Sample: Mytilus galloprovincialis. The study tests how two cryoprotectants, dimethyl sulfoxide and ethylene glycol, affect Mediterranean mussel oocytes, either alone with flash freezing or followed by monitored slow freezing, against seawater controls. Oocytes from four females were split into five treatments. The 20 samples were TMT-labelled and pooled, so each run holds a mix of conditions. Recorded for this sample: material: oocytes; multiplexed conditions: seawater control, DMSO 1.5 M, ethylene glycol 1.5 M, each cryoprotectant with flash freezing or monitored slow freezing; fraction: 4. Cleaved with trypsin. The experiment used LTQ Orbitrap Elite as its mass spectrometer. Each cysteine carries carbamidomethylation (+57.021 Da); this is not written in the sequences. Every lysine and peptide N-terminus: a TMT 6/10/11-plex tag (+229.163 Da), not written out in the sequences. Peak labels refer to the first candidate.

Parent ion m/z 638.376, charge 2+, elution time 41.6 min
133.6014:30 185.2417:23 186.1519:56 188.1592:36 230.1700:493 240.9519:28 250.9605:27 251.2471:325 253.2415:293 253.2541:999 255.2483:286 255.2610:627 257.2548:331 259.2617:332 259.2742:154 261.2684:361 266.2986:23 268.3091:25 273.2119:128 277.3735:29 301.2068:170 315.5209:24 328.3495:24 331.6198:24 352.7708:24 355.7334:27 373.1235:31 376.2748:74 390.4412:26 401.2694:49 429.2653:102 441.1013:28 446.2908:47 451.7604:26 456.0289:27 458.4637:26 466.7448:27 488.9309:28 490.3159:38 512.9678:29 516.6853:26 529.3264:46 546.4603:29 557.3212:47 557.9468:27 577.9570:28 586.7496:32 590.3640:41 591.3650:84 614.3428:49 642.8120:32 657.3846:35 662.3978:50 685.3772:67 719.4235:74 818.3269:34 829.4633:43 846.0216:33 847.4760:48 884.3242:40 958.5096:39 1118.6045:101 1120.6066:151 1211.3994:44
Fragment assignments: y1 = 376.2748 | y2 = 490.3159 | y3 = 591.3650 | y4 = 662.3978 | y5 = 719.4235 | y6 = 847.4760 | b1 = 301.2068 | b2 = 429.2653 | b3 = 557.3212 | b4 = 614.3428 | b5 = 685.3772 | y6-H2O = 829.4633 | y7-NH3 = 958.5096 | a1 = 273.2119 | a2 = 401.2694 | a3 = 529.3264 | a5 = 657.3846 | intact tag = 230.1700
Candidate peptides:
  AQQGATNK (prob. 99%)
Modified residues: only the fixed ones | Formula: C48[13C]8H96N14[15N]2O17 | Monoisotopic mass: 1274.7348 Da | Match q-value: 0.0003 | Source protein: Mediator of RNA polymerase II transcription subunit 13 (MGAL_10B059014, A0A8B6ERF2) | Position in protein: 435-442 | Precursor neutral mass: 1274.737 Da